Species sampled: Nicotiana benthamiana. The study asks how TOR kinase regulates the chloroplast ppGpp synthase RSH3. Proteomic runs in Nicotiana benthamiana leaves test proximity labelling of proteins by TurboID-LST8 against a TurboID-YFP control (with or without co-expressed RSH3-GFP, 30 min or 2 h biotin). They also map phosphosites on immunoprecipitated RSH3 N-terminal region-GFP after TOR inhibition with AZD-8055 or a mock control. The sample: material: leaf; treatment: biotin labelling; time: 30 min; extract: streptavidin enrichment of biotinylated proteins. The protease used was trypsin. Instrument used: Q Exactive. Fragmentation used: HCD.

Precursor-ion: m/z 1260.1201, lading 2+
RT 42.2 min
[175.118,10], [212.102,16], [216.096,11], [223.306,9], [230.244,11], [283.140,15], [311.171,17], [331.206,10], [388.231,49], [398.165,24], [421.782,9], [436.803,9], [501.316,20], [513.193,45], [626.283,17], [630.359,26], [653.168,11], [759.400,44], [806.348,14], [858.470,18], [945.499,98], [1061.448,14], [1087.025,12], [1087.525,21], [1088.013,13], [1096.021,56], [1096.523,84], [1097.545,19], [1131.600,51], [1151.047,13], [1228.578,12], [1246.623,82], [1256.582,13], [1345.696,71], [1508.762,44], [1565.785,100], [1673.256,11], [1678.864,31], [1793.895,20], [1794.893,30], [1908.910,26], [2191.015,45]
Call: LSQPNADDLGYVDSVSVEEIGGVR
How sure: 99%
Mods: none | Elemental formula: C107H171N29O41 | Calculated mass: 2518.2187 Da | Mass error: +2.7 ppm | Intensity explained: 89% | Bond coverage: 17 of 23 | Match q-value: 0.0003 | Observed mass: 2518.226 Da | Order not fixed by the main ion series: L1-Q3, P4-A6, S14-V15, G22-V23
Matched peaks:
  175.118 y1
  331.206 y3
  388.231 y4
  501.316 y5
  630.359 y6
  759.400 y7
  858.470 y8
  945.499 y9
  1131.600 y11
  1246.623 y12
  1345.696 y13
  1508.762 y14
  1565.785 y15
  1678.864 y16
  1793.895 y17
  1908.910 y18
  2191.015 y21
  1096.021 y21^2
  1087.025 y21-18^2
  1087.525 y21-17^2
  1151.047 y22-18^2
  311.171 b3-18
  1256.582 b12-17
  212.102 PN internal
  216.096 SQ internal
  283.140 PNA internal
  398.165 PNAD internal
  513.193 PNADD internal
  626.283 PNADDL internal
  1096.523 y21^2 isotope
  1794.893 y17 isotope